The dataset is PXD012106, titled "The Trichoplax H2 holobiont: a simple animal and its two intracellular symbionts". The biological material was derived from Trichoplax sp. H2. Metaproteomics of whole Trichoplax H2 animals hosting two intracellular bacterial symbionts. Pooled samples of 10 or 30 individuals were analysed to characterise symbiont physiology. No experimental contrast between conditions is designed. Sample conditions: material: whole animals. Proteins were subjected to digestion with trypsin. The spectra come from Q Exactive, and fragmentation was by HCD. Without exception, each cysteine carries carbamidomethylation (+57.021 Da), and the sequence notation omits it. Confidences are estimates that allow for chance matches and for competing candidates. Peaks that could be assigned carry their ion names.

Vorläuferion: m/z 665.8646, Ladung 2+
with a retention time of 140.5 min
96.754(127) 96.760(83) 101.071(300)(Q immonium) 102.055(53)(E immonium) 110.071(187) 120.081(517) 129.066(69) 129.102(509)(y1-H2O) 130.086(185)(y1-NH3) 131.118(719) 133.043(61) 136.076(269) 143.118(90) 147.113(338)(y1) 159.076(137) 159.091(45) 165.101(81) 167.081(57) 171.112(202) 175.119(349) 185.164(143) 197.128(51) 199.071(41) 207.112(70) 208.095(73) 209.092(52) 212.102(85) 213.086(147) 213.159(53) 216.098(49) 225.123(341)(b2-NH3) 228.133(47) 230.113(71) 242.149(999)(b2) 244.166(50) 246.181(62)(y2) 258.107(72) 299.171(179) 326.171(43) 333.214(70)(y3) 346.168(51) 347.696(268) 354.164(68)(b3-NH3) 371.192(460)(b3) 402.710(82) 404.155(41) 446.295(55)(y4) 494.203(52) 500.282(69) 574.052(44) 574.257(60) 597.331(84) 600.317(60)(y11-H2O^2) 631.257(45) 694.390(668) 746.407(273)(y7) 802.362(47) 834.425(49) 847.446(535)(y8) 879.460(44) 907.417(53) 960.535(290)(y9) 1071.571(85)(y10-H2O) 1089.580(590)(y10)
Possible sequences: {"LQELTGENLSVK": "very high"}
Mods: none
Matched intensity: 47%
Bonds covered: 8 of 11
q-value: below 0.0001
Protein match: MRG-binding protein (TRIADDRAFT_59360, B3S4V5)
Position in protein: 40-51
Measured neutral mass: 1329.715 Da